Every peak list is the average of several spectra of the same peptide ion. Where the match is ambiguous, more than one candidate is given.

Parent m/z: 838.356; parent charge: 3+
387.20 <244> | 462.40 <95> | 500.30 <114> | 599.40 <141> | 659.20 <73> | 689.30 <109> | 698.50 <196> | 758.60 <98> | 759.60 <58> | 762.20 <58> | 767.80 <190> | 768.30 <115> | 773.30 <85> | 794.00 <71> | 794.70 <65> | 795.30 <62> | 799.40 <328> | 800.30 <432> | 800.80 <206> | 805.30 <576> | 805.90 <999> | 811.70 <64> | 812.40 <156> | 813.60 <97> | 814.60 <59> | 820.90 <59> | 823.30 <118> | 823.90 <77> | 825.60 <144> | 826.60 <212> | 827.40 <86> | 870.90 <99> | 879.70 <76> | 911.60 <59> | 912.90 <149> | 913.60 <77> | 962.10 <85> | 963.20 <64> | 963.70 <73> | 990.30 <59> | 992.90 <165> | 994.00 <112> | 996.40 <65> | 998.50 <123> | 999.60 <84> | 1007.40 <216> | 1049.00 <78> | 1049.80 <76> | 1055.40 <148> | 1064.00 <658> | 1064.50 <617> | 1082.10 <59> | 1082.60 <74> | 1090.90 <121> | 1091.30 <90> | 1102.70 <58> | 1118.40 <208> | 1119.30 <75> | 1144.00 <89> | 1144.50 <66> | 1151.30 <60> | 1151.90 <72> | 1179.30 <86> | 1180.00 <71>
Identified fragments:
ion	m/z
y3	387.20
y4	500.30
y6	773.30
y11++	698.50
y16++	912.90
y17++	992.90
y19++	1090.90
b6	689.30
b11	1118.40
b16++	870.90
b18++	1007.40
b19++	1064.00
b20++	1144.00
y8-H2O or b18-H2O++	998.50
b11 isotope	1119.30
Peptide: AFNPVC(cam)GTDGVTYDNEC(cam)LLC(cam)AH
Assignment confidence: 90%
Mods: carbamidomethylation on C6, carbamidomethylation on C17 and carbamidomethylation on C20; Molecular formula: C105H157N29O37S3; Intensity explained: 28%; Cleavages seen: 8 of 21; Protein match: Ovomucoid (P01005); Location: 114-135

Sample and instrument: In terms of species, the sample is from Gallus gallus. Tandem mass spectra were obtained by CID. Low-resolution MS/MS; allow 0.5 m/z on fragment masses.